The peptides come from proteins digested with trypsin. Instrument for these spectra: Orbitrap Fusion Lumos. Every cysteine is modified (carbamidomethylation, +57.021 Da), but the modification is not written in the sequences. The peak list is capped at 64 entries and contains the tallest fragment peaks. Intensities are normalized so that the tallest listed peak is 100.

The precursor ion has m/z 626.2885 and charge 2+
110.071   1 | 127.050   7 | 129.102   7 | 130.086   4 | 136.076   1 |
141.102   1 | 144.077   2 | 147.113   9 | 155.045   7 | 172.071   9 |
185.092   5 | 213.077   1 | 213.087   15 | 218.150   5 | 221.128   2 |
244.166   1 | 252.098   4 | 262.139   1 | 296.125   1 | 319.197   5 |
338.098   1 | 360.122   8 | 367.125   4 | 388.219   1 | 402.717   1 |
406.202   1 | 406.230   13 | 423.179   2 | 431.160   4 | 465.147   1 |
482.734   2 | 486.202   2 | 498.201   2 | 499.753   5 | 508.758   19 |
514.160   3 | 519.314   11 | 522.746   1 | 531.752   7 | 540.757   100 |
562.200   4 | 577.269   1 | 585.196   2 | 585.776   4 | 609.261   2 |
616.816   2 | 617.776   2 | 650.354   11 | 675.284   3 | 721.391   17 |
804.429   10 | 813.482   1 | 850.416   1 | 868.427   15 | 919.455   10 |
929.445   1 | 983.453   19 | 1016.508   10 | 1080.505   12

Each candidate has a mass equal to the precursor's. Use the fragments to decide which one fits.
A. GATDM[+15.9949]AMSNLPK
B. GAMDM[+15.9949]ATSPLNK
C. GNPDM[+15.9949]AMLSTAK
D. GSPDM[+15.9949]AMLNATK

(C)
b and y ions that find a matching peak: 2 for A, 1 for B, 12 for C and 2 for D.

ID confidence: firm, 99%
Fragment matches:
540.757 → y10^2+
508.758 → y10-64^2+
983.453 → y9
721.391 → y7
868.427 → y8
213.087 → int. PD
406.230 → y4
1080.505 → y10
650.354 → y6
519.314 → y5
919.455 → y9-64
1016.508 → y10-64
804.429 → y8-64
172.071 → b2
147.113 → y1
360.122 → int. PDM[+15.9949]
129.102 → y1-18
531.752 → y10-18^2+
155.045 → b2-17
218.150 → y2
319.197 → y3
185.092 → int. PD-28
252.098 → b3-17
367.125 → b4-17
562.200 → int. PDM[+15.9949]AM
431.160 → int. PDM[+15.9949]A
130.086 → y1-17
675.284 → int. PDM[+15.9949]AML
514.160 → b5-17
617.776 → precursor-17^2+
585.196 → b6-17
144.077 → a2
465.147 → int. DM[+15.9949]AM
388.219 → y4-18
850.416 → y8-18